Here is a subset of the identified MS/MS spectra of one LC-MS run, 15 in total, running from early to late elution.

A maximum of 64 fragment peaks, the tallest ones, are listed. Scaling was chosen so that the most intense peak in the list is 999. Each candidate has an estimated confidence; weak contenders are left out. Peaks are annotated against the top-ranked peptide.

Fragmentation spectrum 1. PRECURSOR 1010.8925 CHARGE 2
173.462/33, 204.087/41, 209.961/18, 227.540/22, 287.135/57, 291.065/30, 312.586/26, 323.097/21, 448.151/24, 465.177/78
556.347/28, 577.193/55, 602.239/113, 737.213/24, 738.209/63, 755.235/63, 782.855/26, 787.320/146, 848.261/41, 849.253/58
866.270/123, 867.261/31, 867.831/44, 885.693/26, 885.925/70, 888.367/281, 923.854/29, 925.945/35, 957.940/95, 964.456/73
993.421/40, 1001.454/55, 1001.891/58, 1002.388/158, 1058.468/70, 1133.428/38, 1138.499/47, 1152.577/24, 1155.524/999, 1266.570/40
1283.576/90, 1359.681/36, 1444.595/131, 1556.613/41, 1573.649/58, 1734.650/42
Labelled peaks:
| m/z | ion |
|---|---|
| 465.177 | y3+ +C[+58.0055]ER |
| 602.239 | y4+ +H |
| 787.320 | y6+ +GQ |
| 888.367 | y7+ +T |
| 1001.454 | y8+ +I |
| 1058.468 | y9+ +G |
| 1155.524 | y10+ +P |
| 1283.576 | y11+ +Q |
| 1444.595 | y12+ +C[+58.0055] |
| 1573.649 | y13+ +E |
| 1734.650 | y14+ +C[+58.0055] |
| 867.831 | y14++ |
| 287.135 | b3+ +TGQ |
| 448.151 | b4+ +C[+58.0055] |
| 577.193 | b5+ +E |
| 738.209 | b6+ +C[+58.0055] |
| 866.270 | b7+ +Q |
| 1133.428 | b10+ +PGI |
| 1556.613 | b14+ |
| 923.854 | b16++ +C[+58.0055]E |
| 1138.499 | y10-NH3+ |
| 1266.570 | y11-NH3+ |
| 848.261 | b7-H2O+ |
| 849.253 | b7-NH3+ |
| 1001.891 | p-H2O++ |
| 1002.388 | p-NH3++ |
| 291.065 | int C[+58.0055]E |
| 867.261 | b7+ isotope |
Rank 1: TGQC[+58.0055]EC[+58.0055]QPGITGQHC[+58.0055]ER
Chance of being right: 0.90
Competing matches: -

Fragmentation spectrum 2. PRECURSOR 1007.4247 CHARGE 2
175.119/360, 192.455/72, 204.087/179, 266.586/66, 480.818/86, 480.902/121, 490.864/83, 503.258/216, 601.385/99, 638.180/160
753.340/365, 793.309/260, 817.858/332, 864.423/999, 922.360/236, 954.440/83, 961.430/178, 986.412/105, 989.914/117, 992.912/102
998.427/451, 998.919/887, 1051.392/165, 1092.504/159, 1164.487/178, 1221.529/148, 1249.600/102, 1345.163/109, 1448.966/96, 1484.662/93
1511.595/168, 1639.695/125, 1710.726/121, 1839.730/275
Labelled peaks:
| m/z | ion |
|---|---|
| 175.119 | y1+ +R |
| 503.258 | y4+ +QAE |
| 793.309 | y6+ +C[+58.0055]E |
| 922.360 | y7+ +E |
| 1051.392 | y8+ +E |
| 1164.487 | y9+ +I |
| 753.340 | y12++ +ANR |
| 817.858 | y13++ +E |
| 1092.504 | b9+ |
| 1221.529 | b10+ +E |
| 1511.595 | b12+ +C[+58.0055]E |
| 1710.726 | b14+ +QA |
| 1839.730 | b15+ +E |
| 998.427 | p-H2O++ |
| 998.919 | p-NH3++ |
Rank 1: YSEEANRIEEC[+58.0055]EQAER
Chance of being right: 0.90
Competing matches: -

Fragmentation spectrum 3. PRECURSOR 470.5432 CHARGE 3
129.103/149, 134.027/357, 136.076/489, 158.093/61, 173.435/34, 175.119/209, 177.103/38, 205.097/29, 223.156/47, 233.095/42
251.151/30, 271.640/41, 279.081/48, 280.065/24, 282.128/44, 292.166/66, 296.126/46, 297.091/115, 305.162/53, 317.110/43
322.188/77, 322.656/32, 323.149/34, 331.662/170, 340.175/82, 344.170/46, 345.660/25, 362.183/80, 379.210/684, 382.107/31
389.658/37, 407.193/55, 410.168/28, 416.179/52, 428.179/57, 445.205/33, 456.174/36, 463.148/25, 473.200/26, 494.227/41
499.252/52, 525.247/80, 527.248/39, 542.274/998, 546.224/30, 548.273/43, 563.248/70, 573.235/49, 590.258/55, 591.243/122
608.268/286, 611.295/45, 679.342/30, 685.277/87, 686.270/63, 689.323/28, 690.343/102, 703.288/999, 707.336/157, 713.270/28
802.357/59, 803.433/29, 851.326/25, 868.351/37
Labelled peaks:
| m/z | ion |
|---|---|
| 175.119 | y1+ +R |
| 322.188 | y2+ +F |
| 379.210 | y3+ +G |
| 542.274 | y4+ +Y |
| 271.640 | y4++ |
| 703.288 | y5+ +C[+58.0055] |
| 802.357 | y6+ +V |
| 292.166 | b2+ +YK |
| 407.193 | b3+ +D |
| 494.227 | b4+ +S |
| 608.268 | b5+ +N |
| 707.336 | b6+ +V |
| 868.351 | b7+ +C[+58.0055] |
| 158.093 | y1-NH3+ |
| 305.162 | y2-NH3+ |
| 362.183 | y3-NH3+ |
| 525.247 | y4-NH3+ |
| 590.258 | b5-H2O+ |
| 591.243 | b5-NH3+ |
| 296.126 | b5-NH3++ |
| 689.323 | b6-H2O+ |
| 345.660 | b6-NH3++ |
| 851.326 | b7-NH3+ |
| 679.342 | a6+ |
| 177.103 | int GF-CO |
| 205.097 | int GF |
| 317.110 | int DSN |
| 382.107 | int C[+58.0055]YG |
| 416.179 | int DSNV |
| 445.205 | int KDSN |
| 136.076 | imm Y |
Rank 1: YKDSNVC[+58.0055]YGFR
Chance of being right: 0.90
Competing matches: -

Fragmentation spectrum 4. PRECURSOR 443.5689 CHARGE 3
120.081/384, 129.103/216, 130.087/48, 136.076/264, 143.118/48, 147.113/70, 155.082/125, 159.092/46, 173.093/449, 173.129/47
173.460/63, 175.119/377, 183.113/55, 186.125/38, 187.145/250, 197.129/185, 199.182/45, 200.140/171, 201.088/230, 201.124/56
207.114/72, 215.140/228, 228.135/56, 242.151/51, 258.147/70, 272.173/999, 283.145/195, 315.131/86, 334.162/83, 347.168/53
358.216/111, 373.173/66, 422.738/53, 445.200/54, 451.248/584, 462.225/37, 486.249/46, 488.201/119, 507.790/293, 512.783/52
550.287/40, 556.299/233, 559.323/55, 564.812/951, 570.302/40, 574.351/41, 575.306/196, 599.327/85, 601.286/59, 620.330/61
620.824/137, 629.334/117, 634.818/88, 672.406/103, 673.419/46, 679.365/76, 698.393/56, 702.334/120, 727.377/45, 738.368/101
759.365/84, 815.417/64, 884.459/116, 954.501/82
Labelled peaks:
| m/z | ion |
|---|---|
| 175.119 | y1+ +R |
| 347.168 | y3+ +GD |
| 358.216 | y6++ +VLR |
| 422.738 | y7++ +E |
| 451.248 | y8++ +G |
| 507.790 | y9++ +L |
| 564.812 | y10++ +N |
| 629.334 | y11++ +E |
| 201.088 | b2+ +AE |
| 315.131 | b3+ +N |
| 486.249 | y4-NH3+ |
| 599.327 | y5-NH3+ |
| 698.393 | y6-NH3+ |
| 884.459 | y8-NH3+ |
| 556.299 | y10-NH3++ |
| 620.330 | y11-H2O++ |
| 620.824 | y11-NH3++ |
| 173.093 | a2+ |
| 200.140 | int NL-CO |
| 228.135 | int NL |
Rank 1: AENLGEVLRGDR
Chance of being right: 0.90
Competing matches: -
Precursor mass error: +0.3 ppm; Bond coverage: 8 of 11

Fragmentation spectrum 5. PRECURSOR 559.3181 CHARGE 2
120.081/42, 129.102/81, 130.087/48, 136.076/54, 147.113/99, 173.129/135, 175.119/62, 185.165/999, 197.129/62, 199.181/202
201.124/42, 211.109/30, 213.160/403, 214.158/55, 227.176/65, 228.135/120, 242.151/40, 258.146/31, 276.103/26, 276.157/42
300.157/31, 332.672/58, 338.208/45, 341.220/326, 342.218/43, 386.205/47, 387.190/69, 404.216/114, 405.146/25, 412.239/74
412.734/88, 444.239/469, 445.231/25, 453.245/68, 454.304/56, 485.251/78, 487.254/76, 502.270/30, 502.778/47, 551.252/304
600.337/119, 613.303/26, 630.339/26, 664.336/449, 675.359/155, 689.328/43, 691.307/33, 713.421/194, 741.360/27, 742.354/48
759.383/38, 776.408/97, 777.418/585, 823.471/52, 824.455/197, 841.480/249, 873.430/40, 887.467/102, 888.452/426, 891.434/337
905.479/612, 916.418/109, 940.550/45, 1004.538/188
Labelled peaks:
| m/z | ion |
|---|---|
| 147.113 | y1+ +K |
| 276.157 | y2+ +E |
| 404.216 | y3+ +Q |
| 551.252 | y4+ +M(+15.99) |
| 664.336 | y5+ +L |
| 332.672 | y5++ |
| 777.418 | y6+ +L |
| 905.479 | y7+ +Q |
| 453.245 | y7++ |
| 502.778 | y8++ +V |
| 213.160 | b2+ +IV |
| 341.220 | b3+ +Q |
| 454.304 | b4+ +L |
| 129.102 | y1-H2O+ |
| 130.087 | y1-NH3+ |
| 258.146 | y2-H2O+ |
| 386.205 | y3-H2O+ |
| 387.190 | y3-NH3+ |
| 487.254 | y4-CH4SO+ |
| 600.337 | y5-CH4SO+ |
| 713.421 | y6-CH4SO+ |
| 841.480 | y7-CH4SO+ |
| 887.467 | y7-H2O+ |
| 888.452 | y7-NH3+ |
| 444.239 | y7-H2O++ |
| 940.550 | y8-CH4SO+ |
| 185.165 | a2+ |
| 199.181 | int LL-CO |
| 214.158 | int QL-CO |
| 227.176 | int LL |
| 228.135 | int VQ |
| 242.151 | int QL |
| 276.103 | int M(+15.99)Q |
| 405.146 | int M(+15.99)QE |
| 502.270 | int QLLM(+15.99) |
| 342.218 | b3+ isotope |
Rank 1: IVQLLM(+15.99)QEK
Chance of being right: 0.99
Competing matches: -
Precursor mass error: +0.3 ppm; Bond coverage: 8 of 8

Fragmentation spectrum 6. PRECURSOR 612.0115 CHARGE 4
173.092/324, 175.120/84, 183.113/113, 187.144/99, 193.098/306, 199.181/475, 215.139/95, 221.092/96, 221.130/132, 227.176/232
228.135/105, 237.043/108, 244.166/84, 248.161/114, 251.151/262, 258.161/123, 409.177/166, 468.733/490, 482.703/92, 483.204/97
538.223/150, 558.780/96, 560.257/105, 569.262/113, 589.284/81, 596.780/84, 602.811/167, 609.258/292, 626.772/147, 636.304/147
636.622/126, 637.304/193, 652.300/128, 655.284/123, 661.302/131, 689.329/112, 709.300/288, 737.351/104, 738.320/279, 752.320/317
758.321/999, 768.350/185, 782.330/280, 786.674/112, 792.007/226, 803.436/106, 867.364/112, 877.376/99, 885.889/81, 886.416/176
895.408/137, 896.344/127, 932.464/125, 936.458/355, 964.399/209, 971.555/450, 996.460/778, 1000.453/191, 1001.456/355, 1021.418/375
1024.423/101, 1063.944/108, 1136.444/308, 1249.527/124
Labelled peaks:
| m/z | ion |
|---|---|
| 248.161 | y2+ +TK |
| 409.177 | y3+ +C[+58.0055] |
| 538.223 | y4+ +E |
| 609.258 | y5+ +A |
| 867.364 | y7+ +EE |
| 964.399 | y8+ +P |
| 482.703 | y8++ |
| 1021.418 | y9+ +G |
| 1136.444 | y10+ +D |
| 1249.527 | y11+ +L |
| 689.329 | y12++ +K |
| 885.889 | y15++ +ETY |
| 709.300 | y18+++ +GC[+58.0055]H |
| 758.321 | y19+++ +F |
| 792.007 | y20+++ +T |
| 173.092 | b2+ +AT |
| 636.622 | b17+++ |
| 877.376 | y15-NH3++ |
| 483.204 | y8++ isotope |
Rank 1: ATFGC[+58.0055]HETYKLDGPEEAEC[+58.0055]TK
Chance of being right: 0.90
Competing matches: -

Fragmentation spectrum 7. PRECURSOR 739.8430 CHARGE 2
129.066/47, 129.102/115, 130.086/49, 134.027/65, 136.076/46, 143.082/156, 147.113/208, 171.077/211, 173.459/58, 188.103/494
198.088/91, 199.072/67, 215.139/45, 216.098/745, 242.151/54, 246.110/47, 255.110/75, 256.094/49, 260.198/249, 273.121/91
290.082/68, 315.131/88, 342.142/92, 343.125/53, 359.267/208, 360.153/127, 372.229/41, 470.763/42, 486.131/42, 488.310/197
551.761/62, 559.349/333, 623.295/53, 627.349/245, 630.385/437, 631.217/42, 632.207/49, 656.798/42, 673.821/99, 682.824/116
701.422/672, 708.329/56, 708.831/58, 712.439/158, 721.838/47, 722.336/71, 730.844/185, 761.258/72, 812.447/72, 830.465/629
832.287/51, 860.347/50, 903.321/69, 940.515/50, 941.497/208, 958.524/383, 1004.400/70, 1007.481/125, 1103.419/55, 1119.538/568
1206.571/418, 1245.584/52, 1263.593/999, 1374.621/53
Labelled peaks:
| m/z | ion |
|---|---|
| 147.113 | y1+ +K |
| 260.198 | y2+ +L |
| 359.267 | y3+ +V |
| 488.310 | y4+ +E |
| 559.349 | y5+ +A |
| 630.385 | y6+ +A |
| 701.422 | y7+ +A |
| 830.465 | y8+ +E |
| 958.524 | y9+ +Q |
| 1119.538 | y10+ +C[+58.0055] |
| 1206.571 | y11+ +S |
| 1263.593 | y12+ +G |
| 682.824 | y13++ +T |
| 216.098 | b2+ +NT |
| 273.121 | b3+ +G |
| 360.153 | b4+ +S |
| 129.102 | y1-H2O+ |
| 130.086 | y1-NH3+ |
| 812.447 | y8-H2O+ |
| 940.515 | y9-H2O+ |
| 941.497 | y9-NH3+ |
| 470.763 | y9-H2O++ |
| 551.761 | y10-NH3++ |
| 1245.584 | y12-H2O+ |
| 623.295 | y12-H2O++ |
| 673.821 | y13-H2O++ |
| 198.088 | b2-H2O+ |
| 199.072 | b2-NH3+ |
| 255.110 | b3-H2O+ |
| 256.094 | b3-NH3+ |
| 342.142 | b4-H2O+ |
| 343.125 | b4-NH3+ |
| 631.217 | b6-H2O+ |
| 632.207 | b6-NH3+ |
| 832.287 | b8-NH3+ |
| 903.321 | b9-NH3+ |
| 188.103 | a2+ |
| 730.844 | p-H2O++ |
| 143.082 | int AA |
| 246.110 | int TGS |
| 290.082 | int C[+58.0055]Q |
Rank 1: NTGSC[+58.0055]QEAAAEVLK
Chance of being right: 0.90
Competing matches: -

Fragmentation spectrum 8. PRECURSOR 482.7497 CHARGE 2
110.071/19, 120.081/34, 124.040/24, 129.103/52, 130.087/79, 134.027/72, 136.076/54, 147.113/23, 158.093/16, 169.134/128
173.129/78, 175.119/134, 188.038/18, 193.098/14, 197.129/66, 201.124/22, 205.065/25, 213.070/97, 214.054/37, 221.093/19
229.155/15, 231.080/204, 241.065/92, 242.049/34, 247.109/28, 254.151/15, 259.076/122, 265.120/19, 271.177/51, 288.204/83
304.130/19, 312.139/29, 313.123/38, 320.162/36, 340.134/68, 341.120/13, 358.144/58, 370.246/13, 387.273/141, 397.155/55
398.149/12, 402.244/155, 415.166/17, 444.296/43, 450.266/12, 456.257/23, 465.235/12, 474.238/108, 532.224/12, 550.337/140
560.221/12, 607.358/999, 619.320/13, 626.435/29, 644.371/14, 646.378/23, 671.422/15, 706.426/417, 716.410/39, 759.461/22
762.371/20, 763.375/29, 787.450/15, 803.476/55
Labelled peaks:
| m/z | ion |
|---|---|
| 175.119 | y1+ +R |
| 288.204 | y2+ +L |
| 387.273 | y3+ +V |
| 550.337 | y4+ +Y |
| 607.358 | y5+ +G |
| 706.426 | y6+ +V |
| 803.476 | y7+ +P |
| 402.244 | y7++ |
| 259.076 | b2+ +C[+58.0055]P |
| 358.144 | b3+ +V |
| 415.166 | b4+ +G |
| 158.093 | y1-NH3+ |
| 271.177 | y2-NH3+ |
| 370.246 | y3-NH3+ |
| 241.065 | b2-H2O+ |
| 340.134 | b3-H2O+ |
| 397.155 | b4-H2O+ |
| 560.221 | b5-H2O+ |
| 134.027 | a1+ |
| 231.080 | a2+ |
| 474.238 | p-NH3++ |
| 169.134 | int PV-CO |
| 193.098 | int GY-CO |
| 197.129 | int PV |
| 221.093 | int GY |
| 254.151 | int PVG |
| 320.162 | int VGY |
| 136.076 | imm Y |
Rank 1: C[+58.0055]PVGYVLR
Chance of being right: 0.90
Competing matches: -

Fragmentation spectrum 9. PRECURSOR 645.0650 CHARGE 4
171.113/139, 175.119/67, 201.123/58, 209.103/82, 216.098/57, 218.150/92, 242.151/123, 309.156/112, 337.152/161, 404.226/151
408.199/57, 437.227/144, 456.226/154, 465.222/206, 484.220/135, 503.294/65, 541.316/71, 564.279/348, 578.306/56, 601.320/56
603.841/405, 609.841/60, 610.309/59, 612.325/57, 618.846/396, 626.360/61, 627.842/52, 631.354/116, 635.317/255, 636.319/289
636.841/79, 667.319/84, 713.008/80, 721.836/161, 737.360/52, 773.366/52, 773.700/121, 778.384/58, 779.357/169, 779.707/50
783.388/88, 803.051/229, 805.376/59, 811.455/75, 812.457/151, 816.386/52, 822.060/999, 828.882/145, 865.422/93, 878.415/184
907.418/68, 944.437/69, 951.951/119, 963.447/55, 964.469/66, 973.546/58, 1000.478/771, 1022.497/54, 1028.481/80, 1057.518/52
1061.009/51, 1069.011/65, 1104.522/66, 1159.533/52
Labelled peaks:
| m/z | ion |
|---|---|
| 218.150 | y2+ +AK |
| 721.836 | y12++ |
| 779.357 | y13++ +D |
| 828.882 | y14++ +V |
| 878.415 | y15++ +V |
| 951.951 | y16++ +F |
| 1000.478 | y17++ +P |
| 667.319 | y17+++ |
| 1069.011 | y18++ +H |
| 713.008 | y18+++ |
| 1104.522 | y19++ +A |
| 803.051 | y21+++ +AQ |
| 822.060 | y22+++ +G |
| 171.113 | b2+ +LG |
| 242.151 | b3+ +A |
| 578.306 | b6+ +QAH |
| 963.447 | b17++ |
| 201.123 | y2-NH3+ |
| 209.103 | int AH |
| 216.098 | int SQ |
| 408.199 | int AQAH |
Rank 1: LGAQAHPFVVDC[+58.0055]SQREEIYSAAK
Chance of being right: 0.90
Competing matches: -

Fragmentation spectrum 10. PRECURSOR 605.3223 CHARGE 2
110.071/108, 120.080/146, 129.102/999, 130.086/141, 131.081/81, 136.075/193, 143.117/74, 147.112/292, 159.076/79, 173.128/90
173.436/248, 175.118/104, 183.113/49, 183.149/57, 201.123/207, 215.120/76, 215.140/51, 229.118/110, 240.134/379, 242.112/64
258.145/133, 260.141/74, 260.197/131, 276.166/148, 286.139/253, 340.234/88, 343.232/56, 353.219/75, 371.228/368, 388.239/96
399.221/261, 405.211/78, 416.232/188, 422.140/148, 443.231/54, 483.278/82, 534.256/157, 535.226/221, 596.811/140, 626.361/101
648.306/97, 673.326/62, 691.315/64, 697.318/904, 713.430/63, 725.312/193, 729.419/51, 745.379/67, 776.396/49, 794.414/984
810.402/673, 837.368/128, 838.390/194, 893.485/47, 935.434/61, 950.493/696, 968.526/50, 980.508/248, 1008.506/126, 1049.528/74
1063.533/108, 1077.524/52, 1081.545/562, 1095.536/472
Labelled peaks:
| m/z | ion |
|---|---|
| 147.112 | y1+ +K |
| 260.197 | y2+ +I |
| 794.414 | y6+ |
| 893.485 | y7+ +V |
| 950.493 | y8+ +G |
| 1081.545 | y9+ +M |
| 260.141 | b2+ +KM |
| 416.232 | b4+ +GV |
| 837.368 | b7+ +PYC[+58.0055] |
| 1063.533 | b9+ +II |
| 129.102 | y1-H2O+ |
| 130.086 | y1-NH3+ |
| 388.239 | a4+ |
| 596.811 | p-NH3++ |
| 422.140 | int PYC[+58.0055] |
| 535.226 | int PYC[+58.0055]I |
| 648.306 | int PYC[+58.0055]II |
| 136.075 | imm Y |
Rank 1: KMGVPYC[+58.0055]IIK
Chance of being right: 0.90
Competing matches: -

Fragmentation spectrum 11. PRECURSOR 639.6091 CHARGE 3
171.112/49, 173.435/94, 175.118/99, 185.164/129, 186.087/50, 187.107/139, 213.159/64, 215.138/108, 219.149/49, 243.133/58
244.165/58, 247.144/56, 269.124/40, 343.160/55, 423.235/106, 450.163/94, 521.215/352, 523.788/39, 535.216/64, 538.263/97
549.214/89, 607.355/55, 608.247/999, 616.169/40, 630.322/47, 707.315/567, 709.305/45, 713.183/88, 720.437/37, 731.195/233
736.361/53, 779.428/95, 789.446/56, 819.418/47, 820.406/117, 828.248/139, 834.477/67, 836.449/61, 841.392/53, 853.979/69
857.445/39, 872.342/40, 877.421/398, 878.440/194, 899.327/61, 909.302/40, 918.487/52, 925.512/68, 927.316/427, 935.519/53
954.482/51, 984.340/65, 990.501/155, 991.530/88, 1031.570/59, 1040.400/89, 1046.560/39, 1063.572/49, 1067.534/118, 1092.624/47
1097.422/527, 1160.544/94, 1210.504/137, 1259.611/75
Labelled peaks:
| m/z | ion |
|---|---|
| 175.118 | y1+ +R |
| 521.215 | y4+ +GQC[+58.0055] |
| 608.247 | y5+ +S |
| 707.315 | y6+ +V |
| 820.406 | y7+ +L |
| 877.421 | y8+ +G |
| 990.501 | y9+ +L |
| 616.169 | b5+ |
| 731.195 | b6+ +D |
| 828.248 | b7+ +P |
| 927.316 | b8+ +V |
| 1040.400 | b9+ +L |
| 1097.422 | b10+ +G |
| 549.214 | b10++ |
| 1210.504 | b11+ +L |
| 713.183 | b6-H2O+ |
| 909.302 | b8-H2O+ |
| 899.327 | a8+ |
| 171.112 | int LG |
| 185.164 | int VL-CO |
| 186.087 | int GQ |
| 187.107 | int VS |
| 213.159 | int VL |
Rank 1: C[+58.0055]DSHDDPVLGLVSGQC[+58.0055]R
Chance of being right: 0.90
Competing matches: -

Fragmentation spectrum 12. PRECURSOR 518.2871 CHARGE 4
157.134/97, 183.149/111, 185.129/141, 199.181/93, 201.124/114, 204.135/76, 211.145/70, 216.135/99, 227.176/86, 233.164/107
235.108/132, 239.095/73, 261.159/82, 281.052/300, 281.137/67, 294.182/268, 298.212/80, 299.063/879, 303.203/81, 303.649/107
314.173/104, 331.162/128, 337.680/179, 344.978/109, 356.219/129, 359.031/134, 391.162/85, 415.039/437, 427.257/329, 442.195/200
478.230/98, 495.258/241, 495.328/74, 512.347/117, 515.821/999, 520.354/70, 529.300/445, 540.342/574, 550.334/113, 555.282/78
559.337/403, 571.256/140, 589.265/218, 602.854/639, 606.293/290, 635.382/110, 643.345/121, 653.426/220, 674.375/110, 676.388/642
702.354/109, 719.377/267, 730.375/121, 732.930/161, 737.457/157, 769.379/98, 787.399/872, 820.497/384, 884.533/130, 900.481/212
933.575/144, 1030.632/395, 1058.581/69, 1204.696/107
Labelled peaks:
| m/z | ion |
|---|---|
| 294.182 | y2+ +FK |
| 204.135 | y3++ +L |
| 520.354 | y4+ +L |
| 635.382 | y5+ +D |
| 820.497 | y7+ +GK |
| 933.575 | y8+ +L |
| 1030.632 | y9+ +P |
| 515.821 | y9++ |
| 559.337 | y10++ +S |
| 1204.696 | y11+ +S |
| 602.854 | y11++ |
| 676.388 | y12++ +F |
| 732.930 | y13++ +L |
| 216.135 | b2+ +SK |
| 331.162 | b3+ +D |
| 478.230 | b4+ +F |
| 606.293 | b5+ +Q |
| 303.649 | b5++ |
| 719.377 | b6+ +L |
| 550.334 | y10-H2O++ |
| 589.265 | b5-NH3+ |
| 702.354 | b6-NH3+ |
| 183.149 | int PL-CO |
| 199.181 | int LL-CO |
| 211.145 | int PL |
| 227.176 | int LL |
| 233.164 | int LF-CO |
| 235.108 | int FS |
| 261.159 | int LF |
| 391.162 | int DFQ |
Rank 1: SKDFQLFSSPLGKDLLFK
Chance of being right: 0.99
Competing matches: -
Precursor mass error: -0.2 ppm; Bond coverage: 14 of 17
Looks chimeric with: IALELLIGSNPEVGK (3+), giving b2+ 185.129, b3+ 298.212, y3+ 303.203, b4+ 427.257, y5+ 529.300, b5+ 540.342, y6+ 643.345, b6+ 653.426, y7+ 730.375, y8+ 787.399, y9+ 900.481

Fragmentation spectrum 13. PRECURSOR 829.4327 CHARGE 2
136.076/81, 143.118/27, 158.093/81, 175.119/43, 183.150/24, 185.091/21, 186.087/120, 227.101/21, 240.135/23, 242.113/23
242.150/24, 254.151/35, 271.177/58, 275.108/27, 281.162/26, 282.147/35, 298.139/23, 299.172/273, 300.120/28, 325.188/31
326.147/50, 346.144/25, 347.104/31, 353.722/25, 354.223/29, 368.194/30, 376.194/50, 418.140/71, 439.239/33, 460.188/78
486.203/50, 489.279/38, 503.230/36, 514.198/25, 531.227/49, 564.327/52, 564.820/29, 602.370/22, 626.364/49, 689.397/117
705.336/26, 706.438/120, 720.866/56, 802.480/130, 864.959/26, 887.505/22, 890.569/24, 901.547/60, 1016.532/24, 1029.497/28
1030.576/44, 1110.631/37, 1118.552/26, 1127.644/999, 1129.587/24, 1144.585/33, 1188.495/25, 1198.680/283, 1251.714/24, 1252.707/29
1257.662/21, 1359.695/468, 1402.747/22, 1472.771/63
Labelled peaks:
| m/z | ion |
|---|---|
| 175.119 | y1+ +R |
| 376.194 | y3+ +NS |
| 489.279 | y4+ +I |
| 602.370 | y5+ +L |
| 689.397 | y6+ +S |
| 802.480 | y7+ +I |
| 901.547 | y8+ +V |
| 1127.644 | y10+ +PE |
| 564.327 | y10++ |
| 1198.680 | y11+ +A |
| 1359.695 | y12+ +C[+58.0055] |
| 1472.771 | y13+ +L |
| 186.087 | b2+ +NA |
| 299.172 | b3+ +L |
| 460.188 | b4+ +C[+58.0055] |
| 531.227 | b5+ +A |
| 1110.631 | y10-NH3+ |
| 281.162 | b3-H2O+ |
| 282.147 | b3-NH3+ |
| 514.198 | b5-NH3+ |
| 158.093 | a2+ |
| 271.177 | a3+ |
| 503.230 | a5+ |
| 227.101 | int PE |
| 275.108 | int LC[+58.0055] |
| 298.139 | int APE |
| 346.144 | int ALC[+58.0055] |
| 564.820 | y10++ isotope |
Rank 1: NALC[+58.0055]APEVISLINSR
Chance of being right: 0.90
Competing matches: -

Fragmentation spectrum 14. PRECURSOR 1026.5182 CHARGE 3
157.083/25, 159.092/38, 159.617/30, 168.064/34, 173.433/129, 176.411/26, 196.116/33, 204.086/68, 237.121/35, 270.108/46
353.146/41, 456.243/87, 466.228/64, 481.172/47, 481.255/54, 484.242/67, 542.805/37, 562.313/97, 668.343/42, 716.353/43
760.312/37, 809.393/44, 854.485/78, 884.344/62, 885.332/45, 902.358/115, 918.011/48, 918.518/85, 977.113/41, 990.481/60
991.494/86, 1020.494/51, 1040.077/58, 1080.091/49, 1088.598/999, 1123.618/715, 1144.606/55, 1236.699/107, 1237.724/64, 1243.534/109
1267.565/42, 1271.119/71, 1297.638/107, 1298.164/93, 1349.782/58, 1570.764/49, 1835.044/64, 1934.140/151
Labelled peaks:
| m/z | ion |
|---|---|
| 854.485 | y7+ |
| 1123.618 | y10+ +PTA |
| 562.313 | y10++ |
| 1236.699 | y11+ +L |
| 1349.782 | y12+ +L |
| 1835.044 | y16+ |
| 918.011 | y16++ |
| 1040.077 | y18++ +PF |
| 1088.598 | y19++ +P |
| 1297.638 | y22++ +C[+58.0055]QE |
| 270.108 | b3+ +GPD |
| 484.242 | b5+ +TI |
| 902.358 | b8+ +C[+58.0055]QE |
| 1243.534 | b11+ +PPF |
| 1080.091 | y19-NH3++ |
| 1144.606 | y20-NH3++ |
| 353.146 | b4-H2O+ |
| 466.228 | b5-H2O+ |
| 884.344 | b8-H2O+ |
| 885.332 | b8-NH3+ |
| 456.243 | a5+ |
| 1020.494 | p-H2O+++ |
| 159.092 | imm W |
| 918.518 | y16++ isotope |
Rank 1: GPDTIC[+58.0055]QEPPFPTWTLLPTAHSQTLLR
Chance of being right: 0.90
Competing matches: -

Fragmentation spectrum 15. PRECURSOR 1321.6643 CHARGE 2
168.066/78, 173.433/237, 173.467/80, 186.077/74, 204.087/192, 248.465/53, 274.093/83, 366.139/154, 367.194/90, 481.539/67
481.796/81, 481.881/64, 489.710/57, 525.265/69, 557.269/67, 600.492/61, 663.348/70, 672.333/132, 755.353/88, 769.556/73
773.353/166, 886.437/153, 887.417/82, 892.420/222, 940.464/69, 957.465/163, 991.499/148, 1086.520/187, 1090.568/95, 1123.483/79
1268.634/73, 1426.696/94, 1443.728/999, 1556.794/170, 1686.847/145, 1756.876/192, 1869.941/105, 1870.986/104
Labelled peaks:
| m/z | ion |
|---|---|
| 525.265 | y4+ |
| 672.333 | y5+ +F |
| 892.420 | y7+ +GY |
| 991.499 | y8+ +V |
| 1090.568 | y9+ +V |
| 1443.728 | y12+ +PQQ |
| 1556.794 | y13+ +I |
| 1756.876 | y15+ +AE |
| 1869.941 | y16+ +L |
| 773.353 | b7+ |
| 886.437 | b8+ +L |
| 957.465 | b9+ +A |
| 1086.520 | b10+ +E |
| 1426.696 | y12-NH3+ |
| 367.194 | b4-H2O+ |
| 755.353 | b7-H2O+ |
| 940.464 | b9-NH3+ |
Rank 1: EALAQC[+58.0055]VLAEIPQQVVGYFNTYK
Chance of being right: 0.90
Competing matches: -

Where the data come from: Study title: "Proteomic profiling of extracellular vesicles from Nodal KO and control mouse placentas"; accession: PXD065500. Derived from Mus musculus. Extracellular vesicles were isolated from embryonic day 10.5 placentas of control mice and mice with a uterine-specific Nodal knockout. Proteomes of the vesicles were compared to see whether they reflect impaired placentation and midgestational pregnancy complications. The sample: material: placental extracellular vesicles; time: embryonic day 10.5; extract: size exclusion chromatography EVs, gel band. Proteolysis: trypsin. Data were collected on Orbitrap Fusion.